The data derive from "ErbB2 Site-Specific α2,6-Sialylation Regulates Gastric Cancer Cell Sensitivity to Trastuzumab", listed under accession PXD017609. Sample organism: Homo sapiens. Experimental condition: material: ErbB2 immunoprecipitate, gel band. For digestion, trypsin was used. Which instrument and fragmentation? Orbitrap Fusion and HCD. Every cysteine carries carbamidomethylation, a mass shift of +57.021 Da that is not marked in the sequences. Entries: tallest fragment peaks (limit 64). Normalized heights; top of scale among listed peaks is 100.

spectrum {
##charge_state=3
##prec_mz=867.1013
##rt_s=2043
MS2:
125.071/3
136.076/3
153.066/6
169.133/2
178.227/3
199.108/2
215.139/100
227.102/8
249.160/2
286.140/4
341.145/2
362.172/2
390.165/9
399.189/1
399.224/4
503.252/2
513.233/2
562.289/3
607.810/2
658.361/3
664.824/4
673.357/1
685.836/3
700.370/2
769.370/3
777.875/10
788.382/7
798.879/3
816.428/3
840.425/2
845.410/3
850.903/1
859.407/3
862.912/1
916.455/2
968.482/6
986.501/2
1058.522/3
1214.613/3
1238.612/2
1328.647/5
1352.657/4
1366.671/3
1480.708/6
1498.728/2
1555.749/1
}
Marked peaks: {"y2+": 215.14, "b10+": 986.50, "b15+": 1498.73, "b17++": 862.91, "b2-H2O+": 153.07, "b10-H2O+": 968.48, "b13-NH3+": 1238.61, "b14-H2O+": 1366.67, "b15-H2O+": 1480.71, "internal TP": 199.11, "internal PE": 227.10, "internal PST": 286.14, "internal ENP": 341.15, "internal PEY": 390.17, "internal PTAE": 399.19, "internal LGLD": 399.22, "internal PEYL": 503.25, "internal PTAEN": 513.23, "internal PEYLGL": 673.36, "immonium Y": 136.08}
What it could be:
1) (ac)-GAPPSTFKGTPTAENPEYLGLDVPV, outside chance
Precursor neutral mass: 2598.282 Da